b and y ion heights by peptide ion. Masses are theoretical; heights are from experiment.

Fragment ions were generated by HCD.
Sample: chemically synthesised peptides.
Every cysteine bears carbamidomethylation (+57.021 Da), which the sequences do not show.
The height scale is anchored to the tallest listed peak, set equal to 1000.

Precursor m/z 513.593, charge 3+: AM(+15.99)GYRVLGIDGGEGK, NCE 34
147.113 <280> = y1
204.134 <610> = y2
219.080 <110> = b2
276.101 <30> = b3
281.627 <50> = y6++
298.136 <70> = b5++
333.177 <50> = y3
347.671 <50> = b6++
390.198 <150> = y4
432.723 <20> = b8++
447.220 <530> = y5
550.807 <50> = y11++
562.247 <990> = y6
595.266 <80> = b5
632.338 <90> = y12++
660.849 <1000> = y13++
675.331 <70> = y7
694.334 <120> = b6
732.352 <280> = y8
734.367 <90> = y14++
807.418 <40> = b7
845.436 <40> = y9
864.440 <280> = b8
944.505 <30> = y10
977.524 <20> = b9

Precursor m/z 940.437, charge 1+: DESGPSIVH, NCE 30
156.077 <730> = y1
245.077 <70> = b2
255.145 <1000> = y2
368.229 <200> = y3
389.130 <50> = b4
486.183 <70> = b5
552.314 <390> = y5
573.215 <310> = b6
609.336 <290> = y6
686.299 <290> = b7
696.367 <310> = y7
785.368 <240> = b8
825.410 <170> = y8

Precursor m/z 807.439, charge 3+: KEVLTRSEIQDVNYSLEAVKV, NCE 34
118.086 <49> = y1
173.128 <122> = y3++
246.181 <1000> = y2
258.145 <122> = b2
286.176 <73> = b5++
345.250 <146> = y3
357.213 <98> = b3
416.287 <195> = y4
470.297 <49> = b4
472.264 <146> = b8++
528.806 <73> = b9++
545.329 <122> = y5
592.835 <122> = b10++
650.349 <585> = b11++
658.413 <73> = y6
699.883 <268> = b12++
727.446 <49> = b6
745.445 <146> = y7
756.904 <366> = b13++
838.436 <146> = b14++
881.952 <171> = b15++
908.509 <98> = y8
938.494 <49> = b16++
943.521 <244> = b8
976.010 <49> = y17++
1003.015 <49> = b17++
1022.552 <146> = y9
1032.552 <49> = y18++
1038.534 <73> = b18++
1056.605 <171> = b9
1082.086 <98> = y19++
1121.620 <49> = y10
1146.608 <73> = y20++
1184.663 <49> = b10
1236.647 <49> = y11
1299.690 <122> = b11
1398.759 <24> = b12

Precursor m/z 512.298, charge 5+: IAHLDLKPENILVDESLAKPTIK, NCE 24
147.113 <20> = y1
322.187 <30> = b3
377.877 <10> = b10+++
400.899 <50> = y11+++
429.276 <40> = y8++
435.271 <20> = b4
438.594 <20> = y12+++
458.297 <50> = y4
493.798 <80> = y9++
509.290 <20> = b9++
550.298 <40> = b5
551.311 <330> = y10++
566.311 <330> = b10++
586.392 <30> = y5
600.845 <1000> = y11++
622.854 <520> = b11++
657.387 <240> = y12++
663.382 <40> = b6
679.396 <60> = b12++
770.513 <20> = y7
791.477 <10> = b7
857.545 <30> = y8
1101.615 <10> = y10

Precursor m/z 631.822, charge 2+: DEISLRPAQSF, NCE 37
166.086 <340> = y1
245.077 <770> = b2
253.118 <210> = y2
358.161 <60> = b3
381.177 <30> = y3
445.193 <50> = b4
549.267 <130> = y5
705.368 <200> = y6
714.378 <170> = b6
818.452 <200> = y7
882.468 <60> = b8
905.484 <1000> = y8
1010.527 <120> = b9
1018.568 <300> = y9
1097.559 <30> = b10

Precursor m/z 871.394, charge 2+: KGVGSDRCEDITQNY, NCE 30
182.081 <190> = y1
186.124 <80> = b2
285.192 <150> = b3
296.124 <310> = y2
424.183 <210> = y3
525.230 <150> = y4
544.273 <150> = b6
552.741 <680> = b10++
609.283 <400> = b11++
638.314 <70> = y5
659.806 <520> = b12++
723.836 <980> = b13++
780.857 <1000> = b14++
989.447 <120> = b9
1104.474 <640> = b10
1198.516 <120> = y9
1217.558 <360> = b11
1318.606 <210> = b12
1457.596 <90> = y12

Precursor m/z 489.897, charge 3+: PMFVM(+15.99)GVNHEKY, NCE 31
182.081 <1000> = y1
229.101 <700> = b2
288.642 <80> = y4++
310.176 <330> = y2
345.664 <90> = y5++
376.169 <380> = b3
395.198 <100> = y6++
423.709 <70> = y7++
439.219 <120> = y3
475.237 <390> = b4
497.227 <330> = y8++
546.761 <320> = y9++
576.278 <230> = y4
620.295 <490> = y10++
622.273 <60> = b5
643.805 <60> = b11++
679.294 <120> = b6
685.815 <240> = y11++
690.321 <360> = y5
789.389 <60> = y6
846.410 <420> = y7
993.446 <340> = y8
1092.514 <120> = y9
1239.583 <30> = y10